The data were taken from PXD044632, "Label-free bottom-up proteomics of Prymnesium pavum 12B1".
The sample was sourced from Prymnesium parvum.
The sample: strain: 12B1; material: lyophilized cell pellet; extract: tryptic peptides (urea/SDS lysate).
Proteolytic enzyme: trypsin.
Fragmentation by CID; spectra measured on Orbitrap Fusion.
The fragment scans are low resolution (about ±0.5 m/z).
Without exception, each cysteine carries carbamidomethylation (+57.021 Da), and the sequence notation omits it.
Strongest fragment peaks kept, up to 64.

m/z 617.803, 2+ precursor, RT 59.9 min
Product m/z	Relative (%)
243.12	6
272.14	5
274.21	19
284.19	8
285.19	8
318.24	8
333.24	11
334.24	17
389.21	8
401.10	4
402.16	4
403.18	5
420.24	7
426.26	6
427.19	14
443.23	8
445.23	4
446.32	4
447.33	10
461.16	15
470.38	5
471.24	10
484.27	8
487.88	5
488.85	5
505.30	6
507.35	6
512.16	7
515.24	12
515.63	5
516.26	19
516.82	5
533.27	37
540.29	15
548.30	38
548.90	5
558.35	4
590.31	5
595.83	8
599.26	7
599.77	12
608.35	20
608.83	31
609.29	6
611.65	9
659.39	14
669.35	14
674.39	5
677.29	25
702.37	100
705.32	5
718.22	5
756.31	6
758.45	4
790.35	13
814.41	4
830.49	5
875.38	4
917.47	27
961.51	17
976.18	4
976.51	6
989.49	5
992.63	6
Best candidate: FGISQPDTDVR
Reliability: firm, 99%
PTMs: none
Chemical formula: C53H83N15O19
Calculated monoisotopic mass: 1233.5990 Da
Bond coverage: 5 of 10
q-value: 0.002
Explained peaks:
274.21	y2
389.21	y3
702.37	y6
830.49	y7
917.47	y8
318.24	b3
533.27	b5
961.51	b9
515.24	b5-H2O
516.26	b5-NH3
505.30	a5
608.83	parent-H2O++